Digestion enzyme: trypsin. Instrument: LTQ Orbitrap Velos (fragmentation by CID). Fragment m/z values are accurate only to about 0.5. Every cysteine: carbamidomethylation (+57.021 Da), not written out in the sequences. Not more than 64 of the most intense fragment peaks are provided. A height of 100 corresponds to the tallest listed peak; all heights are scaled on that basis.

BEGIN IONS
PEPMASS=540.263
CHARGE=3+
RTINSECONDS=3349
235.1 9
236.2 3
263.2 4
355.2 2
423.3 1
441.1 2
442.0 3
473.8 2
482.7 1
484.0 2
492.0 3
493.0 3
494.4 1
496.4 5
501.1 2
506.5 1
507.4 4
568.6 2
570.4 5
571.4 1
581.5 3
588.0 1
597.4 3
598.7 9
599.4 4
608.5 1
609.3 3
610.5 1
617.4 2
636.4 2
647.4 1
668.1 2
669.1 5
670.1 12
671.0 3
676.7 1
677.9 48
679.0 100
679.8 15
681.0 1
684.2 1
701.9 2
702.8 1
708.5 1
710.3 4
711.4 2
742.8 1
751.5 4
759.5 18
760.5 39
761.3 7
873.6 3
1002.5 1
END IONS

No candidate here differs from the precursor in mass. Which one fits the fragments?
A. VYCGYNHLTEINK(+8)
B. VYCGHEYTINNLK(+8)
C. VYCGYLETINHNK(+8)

Answer B: VYCGHEYTINNLK(+8).

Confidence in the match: 99%
Assignments:
* 496.4 = y4
* 609.3 = y5
* 710.3 = y6
* 873.6 = y7
* 570.4 = y9(2+)
* 598.7 = y10(2+)
* 679.0 = y11(2+)
* 760.5 = y12(2+)
* 263.2 = b2
* 670.1 = y11-18(2+)
* 751.5 = y12-18(2+)
* 235.1 = a2
* 610.5 = y5 isotope
* 711.4 = y6 isotope